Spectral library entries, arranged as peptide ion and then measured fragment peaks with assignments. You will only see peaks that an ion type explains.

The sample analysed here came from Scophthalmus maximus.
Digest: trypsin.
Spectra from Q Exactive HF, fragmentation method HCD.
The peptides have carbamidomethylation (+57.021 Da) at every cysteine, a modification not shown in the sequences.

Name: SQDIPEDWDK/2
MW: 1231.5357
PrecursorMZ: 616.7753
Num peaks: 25
129.102 7 y1-H2O
147.113 4 y1
188.103 3 a2
198.088 2 b2-H2O
199.072 6 b2-NH3
216.098 38 b2
244.095 4 QD internal
262.141 2 y2
313.114 2 b3-H2O
314.098 13 b3-NH3
331.125 62 b3
342.128 6 PED internal
395.175 3 y6++
416.215 9 a4
444.213 4 b4
448.219 8 y3
528.211 3 PEDW internal
563.244 8 y4
643.235 11 PEDWD internal
692.290 3 y5
771.337 4 y6-H2O
789.341 100 y6
902.424 12 y7
1017.452 29 y8
1128.484 2 y9-NH3
How sure: high, 99%

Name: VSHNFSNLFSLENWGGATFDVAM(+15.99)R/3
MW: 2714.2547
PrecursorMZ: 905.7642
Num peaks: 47
110.071 13 imm(H)
120.081 51 imm(F)
159.092 58 imm(W)
173.129 9 SL-CO internal
175.119 14 y1
201.123 11 SL internal
244.091 6 EN internal
273.135 9 NW-CO internal
301.129 10 NW internal
324.167 7 b3
330.168 7 SLE internal
393.192 17 y3
438.210 7 b4
492.261 14 y4
543.289 7 y5-CH4SO
558.267 13 b10-H2O++
567.273 8 b10++
585.277 11 b5
607.287 17 y5
614.806 7 b11-H2O++
672.307 6 b6
690.361 9 y6-CH4SO
745.354 7 b13++
754.356 24 y6
786.354 14 b7
791.406 16 y7-CH4SO
838.393 16 b14++
855.403 38 y7
862.445 8 y8-CH4SO
899.439 36 b8
919.464 18 y9-CH4SO
926.443 16 y8
976.486 47 y10-CH4SO
983.463 37 y9
1022.481 10 y18++
1040.485 100 y10
1046.507 30 b9
1115.530 19 b10-H2O
1133.537 16 b10
1162.567 11 y11-CH4SO
1226.565 19 y11
1246.624 7 b11
1276.608 9 y12-CH4SO
1340.611 14 y12
1375.667 14 b12
1469.656 7 y13
1489.710 16 b13
How sure: high, 99%

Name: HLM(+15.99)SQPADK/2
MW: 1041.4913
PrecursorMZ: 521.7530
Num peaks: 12
110.071 100 imm(H)
129.102 26 y1-H2O
147.113 37 y1
223.156 39 a2
251.151 44 b2
262.141 53 y2
430.228 30 y4
489.755 58 p-CH4SO++
613.281 38 b5
728.361 25 y7-CH4SO
792.361 30 y7
841.447 27 y8-CH4SO
How sure: high, 99%

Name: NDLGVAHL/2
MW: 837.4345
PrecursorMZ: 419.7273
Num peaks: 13
110.071 47 imm(H)
202.082 35 a2
213.051 9 b2-NH3
230.078 67 b2
251.152 14 y2-H2O
269.161 61 y2
340.198 34 y3
343.162 18 b3
365.195 21 GVAH internal
439.266 10 y4
496.288 100 y5
609.374 28 y6
724.394 27 y7
How sure: high, 99%

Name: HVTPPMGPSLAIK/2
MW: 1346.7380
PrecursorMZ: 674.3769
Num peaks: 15
110.071 45 imm(H)
129.102 28 y1-H2O
130.086 11 y1-NH3
147.113 28 y1
209.140 78 a2
237.135 96 b2
338.182 35 b3
500.258 8 b10-H2O++
505.789 15 y10++
685.425 7 y7
913.521 19 y9
1010.570 100 y10
1088.553 9 b11
1111.618 97 y11
1210.688 11 y12
How sure: high, 99%